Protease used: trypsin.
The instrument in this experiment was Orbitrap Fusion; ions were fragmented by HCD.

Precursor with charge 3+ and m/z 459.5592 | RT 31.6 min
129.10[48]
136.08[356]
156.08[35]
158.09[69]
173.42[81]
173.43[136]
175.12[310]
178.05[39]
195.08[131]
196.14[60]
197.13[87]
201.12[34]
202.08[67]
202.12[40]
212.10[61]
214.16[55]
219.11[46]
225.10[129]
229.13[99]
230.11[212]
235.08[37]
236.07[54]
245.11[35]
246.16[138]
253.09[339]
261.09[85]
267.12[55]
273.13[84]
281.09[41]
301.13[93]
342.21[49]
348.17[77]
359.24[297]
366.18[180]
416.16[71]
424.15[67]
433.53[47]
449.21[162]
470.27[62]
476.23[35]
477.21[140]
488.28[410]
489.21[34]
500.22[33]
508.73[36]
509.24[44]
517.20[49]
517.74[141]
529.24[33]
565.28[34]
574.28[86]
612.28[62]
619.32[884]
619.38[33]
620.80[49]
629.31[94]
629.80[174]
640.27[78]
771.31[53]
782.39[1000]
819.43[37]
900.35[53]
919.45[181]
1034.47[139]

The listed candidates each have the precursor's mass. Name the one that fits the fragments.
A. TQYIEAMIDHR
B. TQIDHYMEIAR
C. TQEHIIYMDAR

TQIDHYMEIAR, option B.

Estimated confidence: 99%
Fragment assignments:
175.12 → y1
246.16 → y2
359.24 → y3
488.28 → y4
619.32 → y5
782.39 → y6
919.45 → y7
1034.47 → y8
517.74 → y8^2
574.28 → y9^2
230.11 → b2
158.09 → y1-17
229.13 → y2-17
342.21 → y3-17
470.27 → y4-18
508.73 → y8-18^2
565.28 → y9-18^2
629.31 → y10-18^2
629.80 → y10-17^2
212.10 → b2-18
202.12 → a2
225.10 → internal DH-28
253.09 → internal DH
261.09 → internal ME
273.13 → internal HY-28
301.13 → internal HY
366.18 → internal IDH
416.16 → internal DHY
424.15 → internal YME
529.24 → internal IDHY
136.08 → imm Y
509.24 → y8-18^2 isotope